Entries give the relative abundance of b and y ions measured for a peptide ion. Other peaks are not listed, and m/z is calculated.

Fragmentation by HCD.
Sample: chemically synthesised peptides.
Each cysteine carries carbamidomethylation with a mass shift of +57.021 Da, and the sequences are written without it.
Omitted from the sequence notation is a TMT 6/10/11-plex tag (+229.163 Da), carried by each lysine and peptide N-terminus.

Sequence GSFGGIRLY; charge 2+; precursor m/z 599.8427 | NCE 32
182.0812,10.0% "y1"
287.1917,5.0% "b1"
295.1652,12.0% "y2"
374.2237,5.0% "b2"
451.2664,3.0% "y3"
452.7637,100.0% "b7++"
509.3058,18.0% "b8++"
521.2921,8.0% "b3"
578.3136,13.0% "b4"
621.3719,3.0% "y5"
635.3350,55.0% "b5"
678.3933,10.0% "y6"
748.4191,24.0% "b6"
825.4617,11.0% "y7"
912.4938,12.0% "y8"

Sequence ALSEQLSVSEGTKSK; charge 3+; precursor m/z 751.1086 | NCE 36
301.2073,67.0% "b1"
376.2757,24.0% "y1"
414.2914,48.0% "b2"
461.3103,8.0% "y4++"
463.3078,33.0% "y2"
489.8210,72.0% "y5++"
501.3234,33.0% "b3"
554.3423,13.0% "y6++"
597.8583,38.0% "y7++"
630.3660,61.0% "b4"
647.3926,36.0% "y8++"
690.9086,51.0% "y9++"
747.4506,29.0% "y10++"
758.4246,100.0% "b5"
811.4799,30.0% "y11++"
820.5657,12.0% "y3"
871.5087,46.0% "b6"
876.0012,19.0% "y12++"
895.0090,9.0% "b13++"
919.5172,51.0% "y13++"
938.5250,12.0% "b14++"
958.5406,60.0% "b7"
976.0592,29.0% "y14++"
978.6348,45.0% "y5"
1057.6091,21.0% "b8"
1107.6774,28.0% "y6"
1144.6411,15.0% "b9"
1194.7095,73.0% "y7"
1273.6837,18.0% "b10"
1293.7778,16.0% "y8"
1380.8098,42.0% "y9"
1493.8939,17.0% "y10"

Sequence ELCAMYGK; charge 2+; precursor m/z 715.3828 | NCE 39
359.2128,100.0% "b1"
364.2041,1.0% "y4++"
376.2757,49.0% "y1"
433.2972,53.0% "y2"
472.2969,55.0% "b2"
596.3605,48.0% "y3"
632.3275,47.0% "b3"
703.3646,45.0% "b4"
727.4010,25.0% "y4"
798.4381,20.0% "y5"
834.4051,38.0% "b5"
958.4688,20.0% "y6"
997.4684,13.0% "b6"
1054.4899,6.0% "b7"
1071.5529,15.0% "y7"

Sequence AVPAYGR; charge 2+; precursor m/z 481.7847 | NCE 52
175.1190,64.0% "y1"
232.1404,11.0% "y2"
301.2073,100.0% "b1"
395.2037,6.0% "y3"
400.2757,95.0% "b2"
466.2408,5.0% "y4"
497.3285,11.0% "b3"
563.2936,21.0% "y5"
568.3656,11.0% "b4"
662.3621,3.0% "y6"

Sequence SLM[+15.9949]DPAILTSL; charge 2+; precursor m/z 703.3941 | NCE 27
132.1019,3.2% "y1"
219.1339,29.0% "y2"
320.1816,22.6% "y3"
430.2863,2.2% "b2"
433.2657,14.0% "y4"
546.3497,2.2% "y5"
577.3217,4.3% "b3"
692.3486,24.7% "b4"
860.4385,100.0% "b6"
973.5226,91.4% "b7"
1086.6067,41.9% "b8"
1187.6543,6.5% "b9"

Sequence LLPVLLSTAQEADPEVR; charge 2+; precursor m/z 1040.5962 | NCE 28
175.1190,4.0% "y1"
274.1874,7.0% "y2"
343.2543,24.0% "b1"
456.3383,66.0% "b2"
500.2827,100.0% "y4"
615.3097,2.0% "y5"
652.4595,6.0% "b4"
686.3468,3.0% "y6"
765.5436,10.0% "b5"
878.6276,10.0% "b6"
965.6597,5.0% "b7"
1014.4850,3.0% "y9"
1115.5327,3.0% "y10"
1202.5648,10.0% "y11"
1315.6488,6.0% "y12"
1394.8456,4.0% "b11"
1428.7329,4.0% "y13"
1580.9097,31.0% "b13"
1624.8541,25.0% "y15"
1737.9381,3.0% "y16"
1807.0050,2.0% "b15"

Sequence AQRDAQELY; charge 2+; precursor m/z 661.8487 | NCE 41
182.0812,34.5% "y1"
295.1652,12.1% "y2"
301.2073,31.0% "b1"
350.7006,86.2% "b4++"
386.2192,13.8% "b5++"
429.2659,39.6% "b2"
450.2485,62.1% "b6++"
514.7698,100.0% "b7++"
571.3118,13.8% "b8++"
585.3670,6.9% "b3"
700.3940,15.5% "b4"
771.4311,29.3% "b5"
894.4316,3.4% "y7"
899.4896,20.7% "b6"
1022.4902,5.2% "y8"
1028.5322,20.7% "b7"

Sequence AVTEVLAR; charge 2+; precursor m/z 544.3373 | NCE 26
175.1190,100.0% "y1"
246.1561,6.0% "y2"
301.2073,31.0% "b1"
359.2401,4.0% "y3"
400.2757,22.0% "b2"
458.3085,63.0% "y4"
501.3234,9.0% "b3"
587.3511,5.0% "y5"
630.3660,86.0% "b4"
688.3988,23.0% "y6"
729.4344,72.0% "b5"
787.4672,34.0% "y7"
842.5185,60.0% "b6"
913.5556,60.0% "b7"

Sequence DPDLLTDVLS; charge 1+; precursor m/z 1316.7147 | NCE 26
345.1971,23.0% "b1"
557.2769,34.0% "b3"
670.3609,20.0% "b4"
783.4450,41.0% "b5"
884.4927,19.0% "b6"
972.5248,18.0% "y9"
999.5196,100.0% "b7"
1098.5880,86.0% "b8"
1211.6721,95.0% "b9"